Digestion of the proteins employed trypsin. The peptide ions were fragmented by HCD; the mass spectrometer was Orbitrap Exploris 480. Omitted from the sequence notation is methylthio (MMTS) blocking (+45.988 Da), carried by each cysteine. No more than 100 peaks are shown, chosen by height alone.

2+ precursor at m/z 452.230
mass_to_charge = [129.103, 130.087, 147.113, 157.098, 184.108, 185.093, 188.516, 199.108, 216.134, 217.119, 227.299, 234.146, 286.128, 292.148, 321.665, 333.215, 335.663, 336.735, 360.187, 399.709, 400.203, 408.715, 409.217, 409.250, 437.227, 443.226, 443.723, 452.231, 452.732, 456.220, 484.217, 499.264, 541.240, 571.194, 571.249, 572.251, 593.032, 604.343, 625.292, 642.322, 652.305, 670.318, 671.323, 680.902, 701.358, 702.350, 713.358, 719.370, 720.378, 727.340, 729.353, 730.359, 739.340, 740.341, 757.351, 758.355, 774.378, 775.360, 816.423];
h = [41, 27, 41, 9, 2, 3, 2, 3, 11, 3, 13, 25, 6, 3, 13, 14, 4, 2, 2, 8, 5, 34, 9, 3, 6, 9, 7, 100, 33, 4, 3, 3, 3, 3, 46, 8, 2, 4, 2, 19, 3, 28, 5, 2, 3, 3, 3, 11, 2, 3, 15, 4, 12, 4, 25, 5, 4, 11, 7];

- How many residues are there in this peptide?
  8 residues.

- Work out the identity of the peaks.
  y1	147.11
y2	234.15
y3	333.22
y5	604.34
y6	719.37
y6^2	360.19
y7	816.42
y7^2	408.72
b2	185.09
b4	456.22
b5	571.25
b5^2	286.13
b6	670.32
b6^2	335.66
b7	757.35
y1-18	129.10
y1-17	130.09
y2-18	216.13
y2-17	217.12
y6-18	701.36
y6-17	702.35
y7-18^2	399.71
y7-17^2	400.20
b6-18	652.31
b7-18	739.34
a2	157.10
a6	642.32
a7	729.35
precursor-18^2	443.23
precursor^2	452.23
int. PDRD	484.22
y7^2 iso1	409.22
precursor^2 iso1	452.73
b5 iso1	572.25
b6 iso1	671.32
y6 iso1	720.38
a7 iso1	730.36
b7-18 iso1	740.34
b7 iso1	758.36

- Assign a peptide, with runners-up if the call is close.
    SPDRDVSK (prob. 99%)

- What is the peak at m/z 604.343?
  That's y5 at m/z 604.343, in other words the last 5 residues (RDVSK), charge 1+.

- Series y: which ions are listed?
  y1, y2, y3, y5, y6 and y7.